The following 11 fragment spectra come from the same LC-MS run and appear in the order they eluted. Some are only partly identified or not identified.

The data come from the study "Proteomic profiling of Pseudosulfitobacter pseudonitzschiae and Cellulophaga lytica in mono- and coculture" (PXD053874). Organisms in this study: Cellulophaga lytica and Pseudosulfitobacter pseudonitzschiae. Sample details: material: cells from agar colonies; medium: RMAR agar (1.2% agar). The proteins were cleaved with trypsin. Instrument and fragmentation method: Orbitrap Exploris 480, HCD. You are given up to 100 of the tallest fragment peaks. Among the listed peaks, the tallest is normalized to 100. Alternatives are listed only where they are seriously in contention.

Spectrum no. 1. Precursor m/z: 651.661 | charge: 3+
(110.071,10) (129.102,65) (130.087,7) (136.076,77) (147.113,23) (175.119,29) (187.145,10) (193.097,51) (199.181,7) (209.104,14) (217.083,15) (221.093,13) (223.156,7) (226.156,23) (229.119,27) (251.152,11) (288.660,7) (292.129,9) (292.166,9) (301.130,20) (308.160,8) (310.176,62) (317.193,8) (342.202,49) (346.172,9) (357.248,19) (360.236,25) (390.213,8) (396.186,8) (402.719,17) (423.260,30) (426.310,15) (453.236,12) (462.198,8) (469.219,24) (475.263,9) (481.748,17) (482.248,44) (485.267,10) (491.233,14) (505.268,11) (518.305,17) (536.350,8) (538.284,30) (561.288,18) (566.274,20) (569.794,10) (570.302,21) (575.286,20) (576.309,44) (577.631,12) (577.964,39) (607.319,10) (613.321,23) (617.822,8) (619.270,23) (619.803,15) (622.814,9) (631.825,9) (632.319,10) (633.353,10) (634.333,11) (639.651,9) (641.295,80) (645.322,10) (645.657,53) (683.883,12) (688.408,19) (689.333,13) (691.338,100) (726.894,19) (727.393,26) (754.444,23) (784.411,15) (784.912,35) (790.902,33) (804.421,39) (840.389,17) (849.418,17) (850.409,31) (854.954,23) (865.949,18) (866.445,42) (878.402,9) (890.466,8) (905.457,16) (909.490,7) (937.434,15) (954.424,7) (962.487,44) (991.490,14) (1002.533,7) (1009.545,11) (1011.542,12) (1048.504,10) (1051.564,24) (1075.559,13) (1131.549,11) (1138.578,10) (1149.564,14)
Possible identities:
- GYYDSKVETGYGIKNTR picked at isotope +2 (0.90)
Modified residues: none
Intensity explained: 27%
Cleavages seen: 9 of 16
Fragment assignments: immonium Y 136.076 | y1 175.119 | a2 193.097 | b2 221.093 | y3 390.213 | y9^2 505.268 | y4 518.305 | y10-NH3^2 561.288 | y10^2 569.794 | y10^2+i 570.302 | y15^3 577.631 | y15^3+i 577.964 | precursor-NH3^3 645.322 | precursor-NH3^3+i 645.657 | y6 688.408 | y13^2 726.894 | y13^2+i 727.393 | y14^2 784.411 | y14^2+i 784.912 | y15^2 865.949 | y15^2+i 866.445 | y9 1009.545 | y10 1138.578

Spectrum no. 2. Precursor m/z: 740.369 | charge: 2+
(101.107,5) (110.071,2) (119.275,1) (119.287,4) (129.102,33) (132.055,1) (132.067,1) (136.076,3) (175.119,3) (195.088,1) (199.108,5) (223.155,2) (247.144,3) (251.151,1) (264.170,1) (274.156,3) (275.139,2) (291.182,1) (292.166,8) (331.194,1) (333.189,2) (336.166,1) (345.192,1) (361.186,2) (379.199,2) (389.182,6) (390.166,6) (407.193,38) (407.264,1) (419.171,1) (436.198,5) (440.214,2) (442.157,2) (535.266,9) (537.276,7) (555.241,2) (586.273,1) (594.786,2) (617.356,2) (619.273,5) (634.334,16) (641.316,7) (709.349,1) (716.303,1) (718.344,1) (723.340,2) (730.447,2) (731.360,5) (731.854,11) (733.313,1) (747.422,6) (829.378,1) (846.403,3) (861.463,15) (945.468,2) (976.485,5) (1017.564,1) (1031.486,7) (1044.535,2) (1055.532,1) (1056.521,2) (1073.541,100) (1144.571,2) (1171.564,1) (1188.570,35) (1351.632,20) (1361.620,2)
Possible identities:
- KYDPDNIVVCGTR (0.90)
Fragment assignments: a1 101.107 | immonium Y 136.076 | y1 175.119 | a2 264.170 | b2-H2O 274.156 | b2-NH3 275.139 | b2 292.166 | y3 333.189 | a3 379.199 | b3-H2O 389.182 | b3-NH3 390.166 | b3 407.193 | y4-NH3 419.171 | y4 436.198 | internal PDNI 440.214 | internal DPDN 442.157 | y5 535.266 | y10^2 537.276 | y11-NH3^2 586.273 | y11^2 594.786 | b5 619.273 | y6 634.334 | precursor-H2O^2 731.360 | precursor-NH3^2 731.854 | b6 733.313 | y7 747.422 | b7-NH3 829.378 | b7 846.403 | y8 861.463 | b8 945.468 | y9 976.485 | b9 1044.535 | y10-H2O 1055.532 | y10-NH3 1056.521 | y10 1073.541 | y11 1188.570 | y12 1351.632

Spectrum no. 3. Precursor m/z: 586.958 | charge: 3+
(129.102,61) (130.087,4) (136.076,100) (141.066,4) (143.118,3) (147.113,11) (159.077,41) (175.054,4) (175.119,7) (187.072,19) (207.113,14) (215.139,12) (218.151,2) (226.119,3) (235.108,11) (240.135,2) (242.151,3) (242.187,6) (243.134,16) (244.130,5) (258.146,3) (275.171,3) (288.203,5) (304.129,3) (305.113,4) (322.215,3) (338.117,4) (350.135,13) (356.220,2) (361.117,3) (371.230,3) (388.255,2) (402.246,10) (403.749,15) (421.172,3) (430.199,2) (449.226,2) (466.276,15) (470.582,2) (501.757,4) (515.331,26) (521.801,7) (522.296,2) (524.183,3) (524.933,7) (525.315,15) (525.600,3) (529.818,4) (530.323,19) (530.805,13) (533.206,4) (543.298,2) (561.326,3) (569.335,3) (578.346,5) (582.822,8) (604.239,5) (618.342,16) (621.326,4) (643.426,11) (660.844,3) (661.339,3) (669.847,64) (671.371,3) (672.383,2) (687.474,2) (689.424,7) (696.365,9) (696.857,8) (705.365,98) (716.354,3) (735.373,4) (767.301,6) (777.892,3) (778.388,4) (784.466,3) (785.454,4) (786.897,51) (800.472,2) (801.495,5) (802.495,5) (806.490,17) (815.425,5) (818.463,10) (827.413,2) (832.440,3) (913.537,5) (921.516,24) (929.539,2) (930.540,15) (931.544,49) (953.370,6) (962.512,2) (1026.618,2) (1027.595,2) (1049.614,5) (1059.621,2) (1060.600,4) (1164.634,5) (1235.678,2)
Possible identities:
- DAYACADKDYKLNIR (0.90)
Fragment assignments: immonium Y 136.076 | a2 159.077 | internal AC 175.054 | y1 175.119 | b2 187.072 | internal AY-CO 207.113 | internal AY 235.108 | internal KL 242.187 | internal DK 244.130 | y2 288.203 | y5^2 322.215 | internal YAC 338.117 | b3 350.135 | internal ACAD 361.117 | y3 402.246 | y6^2 403.749 | b4 421.172 | y12^3 470.582 | y4 515.331 | b5 524.183 | y13^3 524.933 | y8^2 525.315 | y9^2 582.822 | y10^2 618.342 | y5 643.426 | y11-H2O^2 660.844 | y11-NH3^2 661.339 | y11^2 669.847 | y12-H2O^2 696.365 | y12-NH3^2 696.857 | y12^2 705.365 | y13-H2O^2 777.892 | y13-NH3^2 778.388 | y13^2 786.897 | y6 806.490 | y7 921.516 | b9 953.370 | y8 1049.614 | y9 1164.634 | y10 1235.678

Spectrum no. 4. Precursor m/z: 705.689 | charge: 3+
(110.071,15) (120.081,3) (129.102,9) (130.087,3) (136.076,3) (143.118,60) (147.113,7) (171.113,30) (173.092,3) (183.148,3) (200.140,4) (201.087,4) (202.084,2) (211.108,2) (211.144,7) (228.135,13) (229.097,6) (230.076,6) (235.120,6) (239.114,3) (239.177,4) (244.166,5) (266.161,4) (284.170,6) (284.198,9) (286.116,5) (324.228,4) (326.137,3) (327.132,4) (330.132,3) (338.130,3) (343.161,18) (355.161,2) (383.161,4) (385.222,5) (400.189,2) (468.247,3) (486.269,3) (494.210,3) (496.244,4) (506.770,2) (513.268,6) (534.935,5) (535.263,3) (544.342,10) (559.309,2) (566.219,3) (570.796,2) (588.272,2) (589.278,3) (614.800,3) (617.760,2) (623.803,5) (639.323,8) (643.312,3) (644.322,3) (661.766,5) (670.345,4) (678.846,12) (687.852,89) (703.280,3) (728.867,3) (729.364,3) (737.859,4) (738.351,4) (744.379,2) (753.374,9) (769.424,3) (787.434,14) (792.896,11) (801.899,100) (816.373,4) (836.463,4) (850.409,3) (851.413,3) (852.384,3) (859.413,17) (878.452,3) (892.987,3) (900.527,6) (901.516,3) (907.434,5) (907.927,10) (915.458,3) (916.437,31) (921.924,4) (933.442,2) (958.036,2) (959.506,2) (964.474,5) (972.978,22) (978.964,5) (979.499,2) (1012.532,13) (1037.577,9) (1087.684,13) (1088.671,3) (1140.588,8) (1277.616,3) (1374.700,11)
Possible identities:
- GILNDPMPHCHIVTTTTHK (0.90)
Fragment assignments: immonium H 110.071 | y1-H2O 129.102 | y1-NH3 130.087 | a2 143.118 | y1 147.113 | b2 171.113 | internal LN-CO 200.140 | internal ND-CO 202.084 | internal LN 228.135 | internal ND 230.076 | internal PH 235.120 | internal TH 239.114 | y2-H2O 266.161 | y2 284.170 | b3 284.198 | internal NDP 327.132 | internal PHC 338.130 | internal LND 343.161 | y3 385.222 | y4 486.269 | b5-NH3 496.244 | b5 513.268 | internal PMPHC 566.219 | y10^2 570.796 | internal PHCHI 588.272 | y11^2 639.323 | y12-H2O^2 678.846 | y12^2 687.852 | internal PMPHCH 703.280 | y13^2 753.374 | y7-H2O 769.424 | y7 787.434 | y14-H2O^2 792.896 | y14^2 801.899 | y15-H2O^2 850.409 | y15^2 859.413 | b17-H2O^2 907.434 | b17-NH3^2 907.927 | y17^2 972.978 | y9 1037.577 | y10 1140.588 | y12 1374.700

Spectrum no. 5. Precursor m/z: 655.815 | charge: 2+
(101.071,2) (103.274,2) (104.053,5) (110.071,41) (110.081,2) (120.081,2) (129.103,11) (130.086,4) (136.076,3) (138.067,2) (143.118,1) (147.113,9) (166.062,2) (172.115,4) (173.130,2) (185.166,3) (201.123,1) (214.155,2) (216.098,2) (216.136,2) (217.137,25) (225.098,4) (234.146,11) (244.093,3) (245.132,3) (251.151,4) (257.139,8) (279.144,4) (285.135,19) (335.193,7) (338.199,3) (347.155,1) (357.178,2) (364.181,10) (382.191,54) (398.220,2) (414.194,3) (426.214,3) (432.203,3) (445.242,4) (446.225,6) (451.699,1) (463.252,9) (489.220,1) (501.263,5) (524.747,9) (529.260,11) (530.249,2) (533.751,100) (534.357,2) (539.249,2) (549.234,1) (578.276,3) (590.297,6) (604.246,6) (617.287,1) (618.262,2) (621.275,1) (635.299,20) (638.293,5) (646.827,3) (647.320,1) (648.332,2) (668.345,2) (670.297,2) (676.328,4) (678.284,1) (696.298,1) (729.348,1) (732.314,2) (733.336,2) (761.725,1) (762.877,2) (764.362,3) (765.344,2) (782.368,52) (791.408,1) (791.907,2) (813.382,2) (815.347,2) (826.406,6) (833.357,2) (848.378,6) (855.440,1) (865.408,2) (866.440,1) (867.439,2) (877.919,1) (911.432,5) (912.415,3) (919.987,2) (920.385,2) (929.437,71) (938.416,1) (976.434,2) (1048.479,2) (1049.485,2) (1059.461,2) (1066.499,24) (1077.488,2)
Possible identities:
- MIHFFGDQTSK (0.99)
Modified residues: none
Intensity explained: 84%
Cleavages seen: 10 of 10
Fragment assignments: immonium Q 101.071 | immonium M 104.053 | immonium H 110.071 | immonium F 120.081 | y1-H2O 129.103 | y1-NH3 130.086 | y1 147.113 | internal DQ-CO 216.098 | y2-H2O 216.136 | a2 217.137 | y2 234.146 | internal DQ 244.093 | b2 245.132 | internal IH 251.151 | internal HF-CO 257.139 | internal HF 285.135 | y3 335.193 | b3-H2O 364.181 | b3 382.191 | internal IHF 398.220 | internal HFF 432.203 | y4-H2O 445.242 | y4-NH3 446.225 | y4 463.252 | a4 501.263 | y9-H2O^2 524.747 | b4 529.260 | y9^2 533.751 | b9^2 539.249 | y5 578.276 | y10^2 590.297 | y6-H2O 617.287 | y6 635.299 | a5 648.332 | b5 676.328 | y7-H2O 764.362 | y7-NH3 765.344 | y7 782.368 | b7 848.378 | y8-H2O 911.432 | y8-NH3 912.415 | y8 929.437 | b8 976.434 | y9-H2O 1048.479 | a9 1049.485 | y9 1066.499 | b9 1077.488

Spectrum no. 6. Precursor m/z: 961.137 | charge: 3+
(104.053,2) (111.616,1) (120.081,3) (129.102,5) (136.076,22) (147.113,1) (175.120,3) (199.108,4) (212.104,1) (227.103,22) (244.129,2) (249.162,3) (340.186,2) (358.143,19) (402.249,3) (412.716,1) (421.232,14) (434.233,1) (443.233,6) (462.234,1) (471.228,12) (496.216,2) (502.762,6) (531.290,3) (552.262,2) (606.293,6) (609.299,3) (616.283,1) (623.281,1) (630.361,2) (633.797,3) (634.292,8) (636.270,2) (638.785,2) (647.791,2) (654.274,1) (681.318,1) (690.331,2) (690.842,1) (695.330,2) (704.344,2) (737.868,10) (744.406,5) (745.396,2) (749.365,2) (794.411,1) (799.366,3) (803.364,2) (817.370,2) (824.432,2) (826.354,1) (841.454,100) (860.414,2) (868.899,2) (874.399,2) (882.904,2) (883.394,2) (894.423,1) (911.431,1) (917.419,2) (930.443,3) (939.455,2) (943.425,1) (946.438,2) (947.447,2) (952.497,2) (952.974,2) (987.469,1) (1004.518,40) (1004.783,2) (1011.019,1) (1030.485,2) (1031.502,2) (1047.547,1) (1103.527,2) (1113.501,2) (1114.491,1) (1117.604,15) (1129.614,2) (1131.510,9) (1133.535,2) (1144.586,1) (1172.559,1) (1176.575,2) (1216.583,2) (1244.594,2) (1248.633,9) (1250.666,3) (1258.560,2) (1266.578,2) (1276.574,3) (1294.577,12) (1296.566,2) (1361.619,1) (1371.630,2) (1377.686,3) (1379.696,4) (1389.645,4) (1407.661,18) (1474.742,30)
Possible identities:
- EKGYYGTFGGAYIPEMLYPNVENLR (0.99)
Modified residues: none
Intensity explained: 80%
Cleavages seen: 15 of 24
Fragment assignments: immonium M 104.053 | immonium F 120.081 | immonium Y 136.076 | y1 175.120 | internal PE-CO 199.108 | internal PN 212.104 | internal PE 227.103 | internal IPE 340.186 | internal PEM 358.143 | y3 402.249 | y7-NH3^2 412.716 | y7^2 421.232 | internal IPEM 471.228 | y8^2 502.762 | y4 531.290 | b5-H2O 623.281 | y5 630.361 | internal PEMLY 634.292 | b12-H2O^2 638.785 | b12^2 647.791 | b13-H2O^2 695.330 | b13^2 704.344 | y12^2 737.868 | y6 744.406 | y13^2 794.411 | b7 799.366 | b15^2 817.370 | y7-NH3 824.432 | y7 841.454 | b16-NH3^2 874.399 | b16^2 882.904 | b17-H2O^2 930.443 | b17^2 939.455 | b8 946.438 | b8+i 947.447 | y8 1004.518 | b11-H2O 1113.501 | b11-NH3 1114.491 | y9 1117.604 | b11 1131.510 | y10 1248.633 | a12 1266.578 | b12-H2O 1276.574 | b12 1294.577 | y11 1377.686 | b13-H2O 1389.645 | b13 1407.661 | y12 1474.742

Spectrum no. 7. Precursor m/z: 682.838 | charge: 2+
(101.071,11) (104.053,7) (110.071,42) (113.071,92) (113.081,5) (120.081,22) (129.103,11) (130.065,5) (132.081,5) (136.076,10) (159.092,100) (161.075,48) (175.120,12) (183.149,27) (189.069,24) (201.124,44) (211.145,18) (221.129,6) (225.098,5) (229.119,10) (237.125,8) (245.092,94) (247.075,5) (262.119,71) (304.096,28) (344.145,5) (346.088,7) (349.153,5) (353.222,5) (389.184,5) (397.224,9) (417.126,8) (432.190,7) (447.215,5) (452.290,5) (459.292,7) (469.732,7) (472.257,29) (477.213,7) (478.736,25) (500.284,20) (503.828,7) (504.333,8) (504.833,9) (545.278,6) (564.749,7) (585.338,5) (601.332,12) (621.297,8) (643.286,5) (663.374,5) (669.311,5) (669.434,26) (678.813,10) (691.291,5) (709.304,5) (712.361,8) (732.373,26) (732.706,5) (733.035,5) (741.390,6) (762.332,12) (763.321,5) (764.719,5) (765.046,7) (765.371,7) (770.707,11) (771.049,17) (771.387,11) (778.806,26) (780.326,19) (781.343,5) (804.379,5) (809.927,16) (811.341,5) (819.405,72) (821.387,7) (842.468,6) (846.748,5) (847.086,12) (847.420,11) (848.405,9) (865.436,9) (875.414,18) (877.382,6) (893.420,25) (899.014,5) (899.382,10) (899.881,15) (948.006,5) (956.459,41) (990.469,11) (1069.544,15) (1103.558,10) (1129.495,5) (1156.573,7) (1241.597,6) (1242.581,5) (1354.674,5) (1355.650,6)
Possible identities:
- YGQGATMALPIWG (0.99)
Modified residues: none
Intensity explained: 24%
Cleavages seen: 7 of 12
Fragment assignments: immonium Q 101.071 | immonium M 104.053 | immonium Y 136.076 | immonium W 159.092 | y2 262.119 | b3 349.153 | internal PIW 397.224 | y4 472.257 | b5 477.213 | y5 585.338 | b7-H2O 691.291 | b7 709.304 | b8-H2O 762.332 | b8-NH3 763.321 | b8 780.326 | b9-H2O 875.414 | b9 893.420 | b10 990.469 | b11 1103.558

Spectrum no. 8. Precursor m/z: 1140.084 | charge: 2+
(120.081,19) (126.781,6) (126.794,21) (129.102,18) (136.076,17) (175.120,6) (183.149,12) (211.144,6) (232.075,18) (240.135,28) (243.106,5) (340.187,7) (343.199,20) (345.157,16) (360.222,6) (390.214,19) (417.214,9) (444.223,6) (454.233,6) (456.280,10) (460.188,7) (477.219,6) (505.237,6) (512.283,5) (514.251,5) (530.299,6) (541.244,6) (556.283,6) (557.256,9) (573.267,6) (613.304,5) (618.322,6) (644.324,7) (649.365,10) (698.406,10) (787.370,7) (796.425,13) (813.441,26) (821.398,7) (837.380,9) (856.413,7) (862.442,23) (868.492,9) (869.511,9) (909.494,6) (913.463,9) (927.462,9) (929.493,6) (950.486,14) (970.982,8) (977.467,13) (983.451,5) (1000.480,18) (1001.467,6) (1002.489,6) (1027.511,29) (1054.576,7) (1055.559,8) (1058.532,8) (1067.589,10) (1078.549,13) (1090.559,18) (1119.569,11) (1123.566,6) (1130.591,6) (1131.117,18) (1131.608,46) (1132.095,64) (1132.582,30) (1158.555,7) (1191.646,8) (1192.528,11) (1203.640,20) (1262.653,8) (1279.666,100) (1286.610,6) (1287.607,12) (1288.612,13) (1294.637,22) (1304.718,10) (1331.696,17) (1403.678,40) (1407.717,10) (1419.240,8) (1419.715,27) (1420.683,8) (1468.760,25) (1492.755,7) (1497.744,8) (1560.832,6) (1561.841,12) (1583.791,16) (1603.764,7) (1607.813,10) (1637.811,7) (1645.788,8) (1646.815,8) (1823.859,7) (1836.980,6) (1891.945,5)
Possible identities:
- GC[+71.0371]IVDLDNVPDGTIFNQFIK (0.90)
Fragment assignments: immonium F 120.081 | y1-H2O 129.102 | b2 232.075 | b3 345.157 | b4 444.223 | b5-H2O 541.244 | y5 649.365 | b7 787.370 | y6 796.425 | b9-NH3 983.451 | b9 1000.480 | y9 1067.589 | y11-NH3 1262.653 | y11 1279.666 | y13 1492.755 | y14 1607.813

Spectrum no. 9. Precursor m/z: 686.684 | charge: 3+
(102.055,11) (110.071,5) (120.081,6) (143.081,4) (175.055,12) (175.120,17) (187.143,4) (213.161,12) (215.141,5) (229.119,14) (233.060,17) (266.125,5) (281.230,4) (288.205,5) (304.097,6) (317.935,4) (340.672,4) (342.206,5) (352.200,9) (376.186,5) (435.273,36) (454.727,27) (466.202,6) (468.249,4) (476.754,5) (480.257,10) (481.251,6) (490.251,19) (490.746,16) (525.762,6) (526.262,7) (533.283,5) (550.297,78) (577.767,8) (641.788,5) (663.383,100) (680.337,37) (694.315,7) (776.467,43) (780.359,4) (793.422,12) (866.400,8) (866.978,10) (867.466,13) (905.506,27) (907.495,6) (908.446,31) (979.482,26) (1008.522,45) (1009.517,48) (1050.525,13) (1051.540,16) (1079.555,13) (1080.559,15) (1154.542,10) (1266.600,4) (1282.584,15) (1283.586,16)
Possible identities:
- TIHQAEIDAACELIDFLR (0.90)
Fragment assignments: immonium E 102.055 | immonium H 110.071 | immonium F 120.081 | internal AA 143.081 | internal AC 175.055 | y1 175.120 | a2 187.143 | b2 215.141 | internal ID 229.119 | internal CE 233.060 | internal HQ 266.125 | y2 288.205 | internal ACE 304.097 | b6^2 340.672 | internal LID 342.206 | b3 352.200 | internal IDF 376.186 | y3 435.273 | b8^2 454.727 | internal HQAE 466.202 | b4 480.257 | b9^2 490.251 | b10^2 525.762 | b10^2+i 526.262 | b5-H2O 533.283 | y4 550.297 | b12^2 641.788 | y5 663.383 | b6 680.337 | y6 776.467 | b7 793.422 | y7 905.506 | b8 908.446 | b9 979.482 | y8 1008.522 | y8+i 1009.517 | b10 1050.525 | y9 1079.555 | y9+i 1080.559 | b12 1282.584 | b12+i 1283.586

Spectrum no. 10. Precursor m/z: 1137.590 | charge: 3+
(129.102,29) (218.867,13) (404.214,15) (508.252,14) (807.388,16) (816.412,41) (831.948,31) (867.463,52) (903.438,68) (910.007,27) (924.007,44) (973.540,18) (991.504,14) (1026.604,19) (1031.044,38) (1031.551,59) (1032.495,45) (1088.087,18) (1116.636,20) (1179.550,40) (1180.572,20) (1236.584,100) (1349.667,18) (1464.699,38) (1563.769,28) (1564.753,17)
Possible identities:
- MTKFEALGLDKSLLDAIVDLGFESPSEVQEK picked at isotope +1 (0.90)
Modified residues: none
Intensity explained: 81%
Cleavages seen: 12 of 30
Fragment assignments: y1-H2O 129.102 | y3 404.214 | b4 508.252 | y7 816.412 | b15^2 831.948 | b16^2 867.463 | y8 903.438 | b17^2 924.007 | b18^2 973.540 | b19^2 1031.044 | b19^2+i 1031.551 | y9 1032.495 | y10 1179.550 | y11 1236.584 | y12 1349.667 | y13 1464.699 | y14 1563.769

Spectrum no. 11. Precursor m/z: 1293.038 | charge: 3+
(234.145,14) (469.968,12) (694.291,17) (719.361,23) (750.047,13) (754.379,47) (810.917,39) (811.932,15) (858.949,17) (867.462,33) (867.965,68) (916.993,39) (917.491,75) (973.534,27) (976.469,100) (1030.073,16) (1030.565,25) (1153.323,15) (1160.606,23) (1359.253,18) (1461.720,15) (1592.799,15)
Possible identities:
- TGDFLDKSTWTLAALLVILILMSNVALPGKGSNSDSK picked at isotope +1 (0.75)
- TGDFLDKSTWTLAALLVILILMSN[Deamidated]VALPGKGSNSDSK (0.15)
The 1 Da shift has two readings: isotope or deamidation.
Fragment assignments (best match): y2 234.145 | y7 694.291 | b14^2 754.379 | b15^2 810.917 | b16-NH3^2 858.949 | b16^2 867.462 | b16^2+i 867.965 | b17^2 916.993 | b17^2+i 917.491 | b18^2 973.534 | y10 976.469 | b19^2 1030.073 | y12 1160.606